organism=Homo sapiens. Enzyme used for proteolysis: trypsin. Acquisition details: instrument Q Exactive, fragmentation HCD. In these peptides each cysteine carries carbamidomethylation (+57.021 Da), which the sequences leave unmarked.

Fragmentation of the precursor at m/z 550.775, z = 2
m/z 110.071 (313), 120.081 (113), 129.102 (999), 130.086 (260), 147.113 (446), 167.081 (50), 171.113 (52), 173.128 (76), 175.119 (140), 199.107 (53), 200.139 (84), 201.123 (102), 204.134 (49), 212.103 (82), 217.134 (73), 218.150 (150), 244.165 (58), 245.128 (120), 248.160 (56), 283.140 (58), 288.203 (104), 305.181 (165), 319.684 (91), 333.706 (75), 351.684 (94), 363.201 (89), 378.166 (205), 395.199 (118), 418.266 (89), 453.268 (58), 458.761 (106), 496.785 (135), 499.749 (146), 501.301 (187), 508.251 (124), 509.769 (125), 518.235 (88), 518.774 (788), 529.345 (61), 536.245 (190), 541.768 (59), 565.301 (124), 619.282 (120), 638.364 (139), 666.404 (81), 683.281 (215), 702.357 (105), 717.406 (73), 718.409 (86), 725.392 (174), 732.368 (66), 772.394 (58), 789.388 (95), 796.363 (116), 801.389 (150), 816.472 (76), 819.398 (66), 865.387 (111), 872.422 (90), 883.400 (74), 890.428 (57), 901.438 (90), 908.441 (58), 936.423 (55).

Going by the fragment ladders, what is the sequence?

From precursor m/z 550.775 and charge 2+, the neutral mass comes to 1099.535 Da.

y ions read from the C-terminal end; the starting point is water plus a proton (19.018):
y1 147.113: +128.095 = K
y2 218.150: +71.037 = A
y3 305.181: +87.031 = S
y4 418.266: +113.085 = L/I
y5 565.301: +147.035 = M(+15.99)
y6 702.357: +137.056 = H
y7 789.388: +87.031 = S
Beyond the last y ion, up to the whole peptide (MH+): 311.15 = residues not identified by this step

Stepping through the b ions from the N-terminus, beginning from a proton (1.007):
b? 536.245: +535.238 = residues not identified by this step
b? 683.281: +147.036 = M(+15.99)
b? 796.363: +113.082 = L/I
b? 883.400: +87.037 = S
From the last b ion to the whole peptide (MH+, less water): 199.13 = maybe A + K; order not shown

Result: <gap 311.15>SHM[+15.9949]LSAK, incomplete where a mass is shown. L stands for leucine or isoleucine, which have the same mass.

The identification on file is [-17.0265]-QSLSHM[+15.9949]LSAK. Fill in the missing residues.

311.15 Da is [-17.0265]-QSL, whose residues add up to 311.148.
Its calculated mass is 1099.533 Da, and the precursor gives 1099.535.

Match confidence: near certain
Peak annotations:
110.071 → imm H
129.102 → y1-H2O
130.086 → y1-NH3
147.113 → y1
200.139 → y2-H2O
201.123 → y2-NH3
218.150 → y2
305.181 → y3
319.684 → y6-CH4SO++
351.684 → y6++
363.201 → y7-CH4SO++
395.199 → y7++
418.266 → y4
501.301 → y5-CH4SO
508.251 → a5
518.235 → b5-H2O
518.774 → parent-CH4SO++
536.245 → b5
541.768 → parent-H2O++
565.301 → y5
619.282 → b6-CH4SO
638.364 → y6-CH4SO
683.281 → b6
702.357 → y6
725.392 → y7-CH4SO
732.368 → b7-CH4SO
789.388 → y7
796.363 → b7
819.398 → b8-CH4SO
865.387 → b8-H2O
883.400 → b8
936.423 → b9-H2O